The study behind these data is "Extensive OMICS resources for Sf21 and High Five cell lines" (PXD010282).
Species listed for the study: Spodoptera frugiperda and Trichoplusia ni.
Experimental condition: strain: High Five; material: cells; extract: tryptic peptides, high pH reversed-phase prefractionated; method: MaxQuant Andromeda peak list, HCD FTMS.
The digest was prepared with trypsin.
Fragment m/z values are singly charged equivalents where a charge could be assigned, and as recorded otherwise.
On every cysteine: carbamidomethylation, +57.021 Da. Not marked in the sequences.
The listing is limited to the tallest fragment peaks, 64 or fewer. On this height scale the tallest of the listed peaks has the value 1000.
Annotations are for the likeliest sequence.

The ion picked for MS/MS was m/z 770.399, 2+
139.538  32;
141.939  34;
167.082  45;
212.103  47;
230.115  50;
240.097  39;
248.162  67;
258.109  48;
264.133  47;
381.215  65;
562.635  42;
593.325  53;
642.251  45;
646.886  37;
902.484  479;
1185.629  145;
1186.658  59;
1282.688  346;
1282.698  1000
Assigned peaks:
| m/z | ion |
|---|---|
| 902.484 | y8 |
| 1282.688 | y12 |
| 1185.629 | y11 |
| 248.162 | y2 |
| 381.215 | int PPSV |
| 593.325 | y11^2 |
| 230.115 | a2 |
| 258.109 | b2 |
| 240.097 | b2-H2O |
Proposed sequence: QEPPSVPEVVTETK
Match confidence: 90%
Modified residues: none
Molecular formula: C67H110N16O25
Monoisotopic mass: 1538.7828 Da
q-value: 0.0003
Species: Trichoplusia ni